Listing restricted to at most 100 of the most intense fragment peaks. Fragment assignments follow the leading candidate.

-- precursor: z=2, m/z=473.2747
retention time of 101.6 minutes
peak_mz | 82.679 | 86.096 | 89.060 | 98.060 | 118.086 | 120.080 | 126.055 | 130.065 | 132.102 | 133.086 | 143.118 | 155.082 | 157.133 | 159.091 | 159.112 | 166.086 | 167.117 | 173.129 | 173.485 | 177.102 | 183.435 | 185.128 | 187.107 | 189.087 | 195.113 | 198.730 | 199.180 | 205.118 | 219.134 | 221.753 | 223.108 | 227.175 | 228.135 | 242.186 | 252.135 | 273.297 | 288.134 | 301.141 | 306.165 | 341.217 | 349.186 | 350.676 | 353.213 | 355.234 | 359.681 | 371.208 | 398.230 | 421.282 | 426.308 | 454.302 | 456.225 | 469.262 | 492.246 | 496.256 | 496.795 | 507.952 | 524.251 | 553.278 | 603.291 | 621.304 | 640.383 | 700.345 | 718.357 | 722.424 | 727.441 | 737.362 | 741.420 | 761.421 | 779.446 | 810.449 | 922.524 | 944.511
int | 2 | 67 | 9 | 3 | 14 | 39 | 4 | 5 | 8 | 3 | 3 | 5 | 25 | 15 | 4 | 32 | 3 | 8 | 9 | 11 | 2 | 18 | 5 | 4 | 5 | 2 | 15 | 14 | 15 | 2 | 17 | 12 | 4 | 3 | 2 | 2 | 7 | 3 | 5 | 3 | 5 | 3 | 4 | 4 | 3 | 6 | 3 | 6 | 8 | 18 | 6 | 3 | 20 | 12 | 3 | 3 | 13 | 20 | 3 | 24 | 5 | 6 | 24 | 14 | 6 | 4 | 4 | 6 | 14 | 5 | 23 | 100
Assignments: 86.096 imm(L/I); 157.133 a2; 492.246 y4; 454.302 b5; 185.128 b2; 159.091 imm(W); 205.118 y2; 118.086 y1; 426.308 a5; 761.421 y7; 640.383 b6; 306.165 y3; 187.107 y2-H2O; 810.449 b8-H2O; 355.234 b4; 167.117 b2-H2O
First choice: ALLGVWTSV
Confidence in the match: 98%
Modifications: none
Theoretical neutral mass: 944.5331 Da
Mass error: +1.8 ppm
Backbone bonds with an ion: 6 of 8
Source protein: Aspartyl/asparaginyl beta-hydroxylase (ASPH, Q12797)
Location: 62-70
Protein's organism: Homo sapiens
Measured neutral mass: 944.535 Da
Residues the ladder does not order: A1-L2, L3-G4
Likely co-fragmented peptide: LLPPPGFGF/2 at m/z 472.77, with 166.086 y1; 223.108 y2; 227.175 b2; 421.282 b4; 524.251 y5; 621.304 y6; 718.357 y7; 722.424 b7; 779.446 b8

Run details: Organism of origin: Homo sapiens. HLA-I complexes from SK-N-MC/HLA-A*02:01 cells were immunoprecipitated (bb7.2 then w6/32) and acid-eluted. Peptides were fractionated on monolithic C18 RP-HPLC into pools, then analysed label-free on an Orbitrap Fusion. Proteolytic digestion was not part of the sample preparation. Instrument = Orbitrap Fusion.